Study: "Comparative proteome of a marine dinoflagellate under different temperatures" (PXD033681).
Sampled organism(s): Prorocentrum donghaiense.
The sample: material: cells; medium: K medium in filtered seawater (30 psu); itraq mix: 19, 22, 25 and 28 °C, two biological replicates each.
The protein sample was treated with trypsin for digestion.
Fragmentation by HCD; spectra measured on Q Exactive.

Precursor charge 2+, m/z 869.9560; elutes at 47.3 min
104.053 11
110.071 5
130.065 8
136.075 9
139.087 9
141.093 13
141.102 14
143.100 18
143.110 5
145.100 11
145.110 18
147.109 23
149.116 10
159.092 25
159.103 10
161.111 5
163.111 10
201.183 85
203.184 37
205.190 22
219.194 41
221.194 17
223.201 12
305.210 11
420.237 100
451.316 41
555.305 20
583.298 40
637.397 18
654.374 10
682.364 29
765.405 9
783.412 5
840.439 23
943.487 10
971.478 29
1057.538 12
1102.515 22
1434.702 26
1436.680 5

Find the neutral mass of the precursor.
Multiplying (m/z − 1.00728) by 2 gives a neutral mass of 1737.897 Da.

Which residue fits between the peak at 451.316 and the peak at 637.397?
The residue mass of tryptophan (W) is 186.079, which matches the gap of 186.081.

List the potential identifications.
(itraq8)-DYVTGMMWK(itraq8) (99%)

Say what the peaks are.
104.053 M immonium
136.075 Y immonium
159.092 W immonium
305.210 tag ion
420.237 b1
451.316 y1
555.305 a2
583.298 b2
637.397 y2
654.374 a3
682.364 b3
765.405 b4-H2O
783.412 b4
840.439 b5
971.478 b6
1057.538 y6
1102.515 b7

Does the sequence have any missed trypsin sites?
There are none.

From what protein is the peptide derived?
FAD-dependent oxidoreductase 2 FAD-binding domain-containing protein (PCOR1329_LOCUS34985, A0ABN9T2R5, Prorocentrum cordatum), residues 687 to 695; the same sequence is also encoded elsewhere (other genes: 1).

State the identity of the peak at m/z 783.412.
The peak at m/z 783.412 belongs to b4, i.e. the first 4 residues (DYVT), charge 1+.